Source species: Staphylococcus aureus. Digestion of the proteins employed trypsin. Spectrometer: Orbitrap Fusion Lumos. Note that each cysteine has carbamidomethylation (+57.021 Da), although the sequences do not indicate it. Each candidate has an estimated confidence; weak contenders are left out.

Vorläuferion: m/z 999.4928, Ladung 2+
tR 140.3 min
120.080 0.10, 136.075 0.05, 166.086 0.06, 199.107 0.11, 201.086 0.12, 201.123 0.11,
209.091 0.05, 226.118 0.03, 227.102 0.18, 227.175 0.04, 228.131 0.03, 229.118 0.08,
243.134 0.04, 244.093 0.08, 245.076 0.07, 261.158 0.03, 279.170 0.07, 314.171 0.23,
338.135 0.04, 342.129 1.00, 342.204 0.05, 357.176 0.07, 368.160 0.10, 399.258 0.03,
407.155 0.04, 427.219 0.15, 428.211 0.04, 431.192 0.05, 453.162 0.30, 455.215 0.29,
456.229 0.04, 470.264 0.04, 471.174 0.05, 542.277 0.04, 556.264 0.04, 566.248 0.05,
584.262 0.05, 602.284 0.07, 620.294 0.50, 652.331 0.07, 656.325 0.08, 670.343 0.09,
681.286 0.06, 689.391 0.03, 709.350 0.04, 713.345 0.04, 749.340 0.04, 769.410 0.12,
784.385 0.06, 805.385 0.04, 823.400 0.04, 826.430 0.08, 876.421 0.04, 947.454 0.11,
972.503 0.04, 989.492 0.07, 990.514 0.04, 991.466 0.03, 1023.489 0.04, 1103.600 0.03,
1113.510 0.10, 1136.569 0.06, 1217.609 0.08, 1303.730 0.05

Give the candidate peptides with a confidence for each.
AELIDQVGYFIEPEDLF (prob. 99%)

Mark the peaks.
120.080,immonium F
136.075,immonium Y
166.086,y1
201.086,b2
261.158,y2-H2O
279.170,y2
314.171,b3
342.129,internal-PED
342.204,internal-LID
357.176,internal-IDQ
368.160,internal-GYF
455.215,internal-PEDL
470.264,internal-LIDQ
471.174,internal-EPED
542.277,b5
602.284,y5-H2O
620.294,y5
652.331,b6-H2O
670.343,b6
749.340,y6
769.410,b7
826.430,b8
989.492,b9
991.466,y8-H2O
1136.569,b10

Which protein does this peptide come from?
site-specific DNA-methyltransferase (adenine-specific) (EIH03_00245, A0AB37XYN4), residues 81 to 97 (not unique: other genes encoding it, 3).

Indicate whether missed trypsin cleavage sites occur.
No.

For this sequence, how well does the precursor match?
The theoretical value, m/z 999.4908, yields a relative error of +2.0 ppm.